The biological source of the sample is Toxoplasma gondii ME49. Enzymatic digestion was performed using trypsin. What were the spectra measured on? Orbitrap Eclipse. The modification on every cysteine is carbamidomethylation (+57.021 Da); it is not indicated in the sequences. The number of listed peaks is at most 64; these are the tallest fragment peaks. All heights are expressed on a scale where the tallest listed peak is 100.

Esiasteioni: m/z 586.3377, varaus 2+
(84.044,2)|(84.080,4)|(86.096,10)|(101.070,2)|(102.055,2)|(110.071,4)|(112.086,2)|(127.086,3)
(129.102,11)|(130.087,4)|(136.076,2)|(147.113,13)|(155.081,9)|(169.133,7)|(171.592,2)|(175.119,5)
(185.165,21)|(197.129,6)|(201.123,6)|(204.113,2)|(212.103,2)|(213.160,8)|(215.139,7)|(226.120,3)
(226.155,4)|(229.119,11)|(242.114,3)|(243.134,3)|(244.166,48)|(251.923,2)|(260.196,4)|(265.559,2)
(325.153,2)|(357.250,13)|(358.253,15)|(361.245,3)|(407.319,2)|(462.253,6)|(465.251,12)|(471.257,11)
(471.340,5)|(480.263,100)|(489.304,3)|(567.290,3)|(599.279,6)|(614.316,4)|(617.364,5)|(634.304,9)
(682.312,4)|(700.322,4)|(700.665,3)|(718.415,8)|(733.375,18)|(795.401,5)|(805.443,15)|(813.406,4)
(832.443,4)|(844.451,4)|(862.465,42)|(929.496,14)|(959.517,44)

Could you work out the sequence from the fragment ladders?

For precursor m/z 586.3377 and charge 2+: neutral mass 1170.661 Da.

y series, read from the C-terminus, starting from water plus a proton (19.018):
y1 147.113: +128.095 = K
y2 260.196: +113.083 = L/I
y3 361.245: +101.049 = T
y4 489.304: +128.059 = Q
y5 617.364: +128.060 = Q
y6 718.415: +101.051 = T
y7 805.443: +87.028 = S
y8 862.465: +57.022 = G
y9 959.517: +97.052 = P
From the last y ion to the intact peptide (MH+): 212.15 = perhaps L/I + V (order unknown)

So far the sequence reads [212.15 Da]PGSTQQTLK, with masses in place of the unread parts. L stands for leucine or isoleucine, which have the same mass.

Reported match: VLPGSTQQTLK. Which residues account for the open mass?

- VL: calculated 212.152, observed 212.15
The peptide's calculated mass is 1170.661 Da.

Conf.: 99%
Peak assignments: 84.044 [imm Q-17] | 84.080 [imm K-17] | 86.096 [imm L/I] | 101.070 [imm Q] | 127.086 [PG-28 internal] | 129.102 [y1-18] | 130.087 [y1-17] | 147.113 [y1] | 155.081 [PG internal] | 185.165 [a2] | 197.129 [TL-18 internal] | 213.160 [b2] | 215.139 [TL internal] | 242.114 [PGS internal] | 260.196 [y2] | 361.245 [y3] | 471.257 [y9-18^2] | 480.263 [y9^2] | 489.304 [y4] | 599.279 [PGSTQQ internal] | 617.364 [y5] | 718.415 [y6] | 805.443 [y7] | 844.451 [y8-18] | 862.465 [y8] | 959.517 [y9]